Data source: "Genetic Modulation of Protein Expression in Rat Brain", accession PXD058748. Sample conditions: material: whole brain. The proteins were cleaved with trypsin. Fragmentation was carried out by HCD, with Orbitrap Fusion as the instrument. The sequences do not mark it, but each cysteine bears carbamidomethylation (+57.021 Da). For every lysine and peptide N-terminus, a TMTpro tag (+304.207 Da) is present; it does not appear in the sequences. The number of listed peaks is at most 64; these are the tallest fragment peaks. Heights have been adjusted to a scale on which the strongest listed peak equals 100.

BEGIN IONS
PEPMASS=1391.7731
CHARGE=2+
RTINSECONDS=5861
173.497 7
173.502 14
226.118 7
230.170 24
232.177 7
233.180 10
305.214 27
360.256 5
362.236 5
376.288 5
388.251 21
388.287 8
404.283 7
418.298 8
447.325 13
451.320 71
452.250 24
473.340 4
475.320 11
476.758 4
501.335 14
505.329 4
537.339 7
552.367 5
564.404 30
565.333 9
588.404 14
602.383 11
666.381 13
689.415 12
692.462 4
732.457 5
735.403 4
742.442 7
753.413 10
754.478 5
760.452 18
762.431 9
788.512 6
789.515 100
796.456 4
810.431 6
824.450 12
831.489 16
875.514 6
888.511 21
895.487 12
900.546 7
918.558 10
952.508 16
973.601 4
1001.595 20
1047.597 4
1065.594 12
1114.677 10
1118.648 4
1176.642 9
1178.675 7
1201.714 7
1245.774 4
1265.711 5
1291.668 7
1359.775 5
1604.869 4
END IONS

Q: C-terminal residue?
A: Lysine (K).

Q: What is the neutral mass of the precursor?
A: (m/z − 1.00728) × 2 = 2781.532 Da.

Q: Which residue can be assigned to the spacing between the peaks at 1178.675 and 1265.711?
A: They sit 87.036 apart, and that matches serine (S) (residue mass 87.032).

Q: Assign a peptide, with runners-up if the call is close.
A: M(ox)ITSAAGIISLLDEEEPQLK - near certain, 99%

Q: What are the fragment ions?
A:
ion	m/z
internal PQ	226.12
whole tag	305.21
y1	451.32
b1	452.25
b2-CH4SO	501.34
a2	537.34
y2	564.40
b2	565.33
b3-CH4SO	602.38
b3	666.38
b4-CH4SO	689.42
y3	692.46
b4-H2O	735.40
b4	753.41
b5-CH4SO	760.45
y4	789.52
a5	796.46
b5	824.45
b6-CH4SO	831.49
b7-CH4SO	888.51
b6	895.49
y5-H2O	900.55
y5	918.56
b7	952.51
b8-CH4SO	1001.60
y6	1047.60
b8	1065.59
b9-CH4SO	1114.68
y7	1176.64
b9	1178.68
b10-CH4SO	1201.71
b10	1265.71
y8	1291.67
p-CH4SO++	1359.78
y11	1604.87

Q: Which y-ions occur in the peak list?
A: y1, y2, y3, y4, y5, y6, y7, y8 and y11.

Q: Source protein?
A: 26S proteasome non-ATPase regulatory subunit 1 (Psmd1, O88761), residues 1 to 20.

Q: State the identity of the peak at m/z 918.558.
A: The identity of the m/z 918.558 peak is y5: the last 5 residues (EPQLK), charge 1+.

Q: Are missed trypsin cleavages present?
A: No missed sites.